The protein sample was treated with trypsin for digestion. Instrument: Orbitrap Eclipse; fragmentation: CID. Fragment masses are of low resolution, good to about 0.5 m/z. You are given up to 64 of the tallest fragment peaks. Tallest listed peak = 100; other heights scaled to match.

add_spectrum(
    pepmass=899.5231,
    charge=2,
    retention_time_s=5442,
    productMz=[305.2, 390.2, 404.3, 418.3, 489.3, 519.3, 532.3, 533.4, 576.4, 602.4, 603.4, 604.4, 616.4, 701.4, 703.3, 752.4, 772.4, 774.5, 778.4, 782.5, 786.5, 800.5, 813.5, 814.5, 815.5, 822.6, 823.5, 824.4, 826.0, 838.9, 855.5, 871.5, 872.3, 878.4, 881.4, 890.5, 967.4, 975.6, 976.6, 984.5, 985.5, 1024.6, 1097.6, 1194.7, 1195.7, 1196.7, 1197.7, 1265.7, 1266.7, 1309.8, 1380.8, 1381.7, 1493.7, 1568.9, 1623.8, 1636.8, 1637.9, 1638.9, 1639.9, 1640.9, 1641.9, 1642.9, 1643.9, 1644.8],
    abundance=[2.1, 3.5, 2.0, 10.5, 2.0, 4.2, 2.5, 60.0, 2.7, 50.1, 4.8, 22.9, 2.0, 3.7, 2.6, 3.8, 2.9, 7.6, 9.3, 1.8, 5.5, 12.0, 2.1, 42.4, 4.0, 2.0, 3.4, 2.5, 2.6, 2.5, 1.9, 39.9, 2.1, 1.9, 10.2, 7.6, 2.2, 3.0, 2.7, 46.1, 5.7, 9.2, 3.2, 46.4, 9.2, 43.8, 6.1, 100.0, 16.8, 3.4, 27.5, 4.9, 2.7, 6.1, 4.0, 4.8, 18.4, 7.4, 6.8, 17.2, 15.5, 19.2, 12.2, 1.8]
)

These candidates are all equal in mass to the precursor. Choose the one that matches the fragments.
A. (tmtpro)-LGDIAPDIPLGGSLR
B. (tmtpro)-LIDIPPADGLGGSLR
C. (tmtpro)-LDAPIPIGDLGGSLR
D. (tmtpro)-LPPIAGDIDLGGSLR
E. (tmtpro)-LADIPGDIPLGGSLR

The answer is (tmtpro)-LDAPIPIGDLGGSLR, option C. The b and y ion matches total 12 for A, 10 for B, 17 for C, 7 for D and 12 for E.

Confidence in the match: confident, 99%
Identified fragments: 390.2 (a1); 418.3 (b1); 489.3 (y5); 533.4 (b2); 576.4 (a3); 602.4 (y6); 603.4 (y6 isotope); 604.4 (b3); 701.4 (b4); 774.5 (y8); 786.5 (a5); 814.5 (b5); 815.5 (b5 isotope); 984.5 (y10); 985.5 (y10 isotope); 1024.6 (b7); 1097.6 (y11); 1194.7 (y12); 1195.7 (y12 isotope); 1196.7 (b9); 1197.7 (b9 isotope); 1265.7 (y13); 1266.7 (y13 isotope); 1309.8 (b10); 1380.8 (y14); 1381.7 (y14 isotope); 1623.8 (b14)